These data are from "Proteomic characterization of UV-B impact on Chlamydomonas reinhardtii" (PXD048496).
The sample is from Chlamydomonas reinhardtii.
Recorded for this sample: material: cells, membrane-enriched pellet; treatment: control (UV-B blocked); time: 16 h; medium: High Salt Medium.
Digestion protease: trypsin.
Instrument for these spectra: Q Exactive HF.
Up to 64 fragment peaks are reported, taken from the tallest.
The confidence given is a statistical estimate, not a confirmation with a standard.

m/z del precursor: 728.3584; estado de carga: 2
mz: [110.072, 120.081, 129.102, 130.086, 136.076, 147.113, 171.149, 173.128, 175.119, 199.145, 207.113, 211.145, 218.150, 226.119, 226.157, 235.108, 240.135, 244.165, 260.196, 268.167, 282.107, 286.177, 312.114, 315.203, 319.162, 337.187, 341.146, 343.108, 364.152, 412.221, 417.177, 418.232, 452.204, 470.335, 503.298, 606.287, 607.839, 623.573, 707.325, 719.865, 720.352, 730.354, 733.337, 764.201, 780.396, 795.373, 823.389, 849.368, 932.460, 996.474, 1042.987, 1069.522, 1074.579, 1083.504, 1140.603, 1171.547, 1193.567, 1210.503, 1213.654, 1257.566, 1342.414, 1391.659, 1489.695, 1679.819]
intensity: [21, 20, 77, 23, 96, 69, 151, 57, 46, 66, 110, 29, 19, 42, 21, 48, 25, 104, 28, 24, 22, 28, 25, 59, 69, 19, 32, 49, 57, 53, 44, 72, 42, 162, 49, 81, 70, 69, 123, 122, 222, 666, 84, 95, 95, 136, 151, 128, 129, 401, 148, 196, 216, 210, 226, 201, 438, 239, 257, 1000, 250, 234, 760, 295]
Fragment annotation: 147.113: y1 +K, 244.165: y2 +P, 996.474: y8, 1083.504: y9 +S, 1257.566: y11 +SS, 199.145: b2 +VV, 286.177: b3 +S, 129.102: y1-H2O, 130.086: y1-NH3, 226.157: y2-H2O, 1193.567: y11-CH4SO, 268.167: b3-H2O, 171.149: a2, 364.152: internal-SFE, 120.081: immonium F
Sequences that fit: {"VVSSSFEEM[Oxidation]SLPK": "99%"}
Mods: oxidation on M9
Theoretical neutral mass: 1454.6963 Da
Share of listed intensity explained: 30%
From protein: Phosphoinositide phospholipase C (plc, I6PEB9)
Protein positions: 204-216
Precursor neutral mass: 1454.702 Da
Order not shown by the fragments: F6-L11